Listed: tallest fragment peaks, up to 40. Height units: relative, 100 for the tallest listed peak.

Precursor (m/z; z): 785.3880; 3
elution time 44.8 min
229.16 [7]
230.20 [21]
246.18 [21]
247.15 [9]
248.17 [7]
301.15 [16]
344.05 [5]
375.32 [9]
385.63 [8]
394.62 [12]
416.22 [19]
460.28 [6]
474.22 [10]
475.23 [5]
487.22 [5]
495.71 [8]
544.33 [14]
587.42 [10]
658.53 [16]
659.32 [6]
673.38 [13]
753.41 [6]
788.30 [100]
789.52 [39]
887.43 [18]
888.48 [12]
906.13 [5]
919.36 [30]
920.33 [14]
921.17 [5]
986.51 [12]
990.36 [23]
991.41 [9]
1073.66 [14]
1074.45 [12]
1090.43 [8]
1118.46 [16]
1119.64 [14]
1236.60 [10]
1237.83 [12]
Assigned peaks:
- y2 +AR, 246.18
- y4 +VE, 474.22
- y5 +I, 587.42
- y8 +TQA, 887.43
- y9 +V, 986.51
- y10 +S, 1073.66
- y11 +Y, 1236.60
- y16++, 906.13
- b1 +[TMT6plex]-A, 301.15
- b2 +D, 416.22
- b3 +Q, 544.33
- b4 +E, 673.38
- b5 +D, 788.30
- b5++, 394.62
- b6 +M, 919.36
- b6++, 460.28
- b7 +A, 990.36
- b7++, 495.71
- b8 +Q, 1118.46
- y2-NH3, 229.16
- a8 or b18++, 1090.43
- y8 iso1, 888.48
- b6 iso1, 920.33
- b7 iso1, 991.41
- b8 iso1, 1119.64
Match: [TMT6plex]-ADQEDMAQYSVTQAIVEAR (secure, 99%)
Molecular formula: C96[13C]4H161N26[15N]O36S
Intensity explained: 72%
Source protein: Cadherin-related family member 5 (Cdhr5, Q8VHF2)
Location: 330-348
Measured neutral mass: 2353.142 Da

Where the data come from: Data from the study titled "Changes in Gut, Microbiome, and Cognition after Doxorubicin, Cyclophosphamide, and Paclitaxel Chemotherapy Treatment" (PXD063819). Sample organism: Mus musculus. Digestion: trypsin. Spectra from Orbitrap Eclipse. MS2 resolution: low (0.5 m/z tolerance).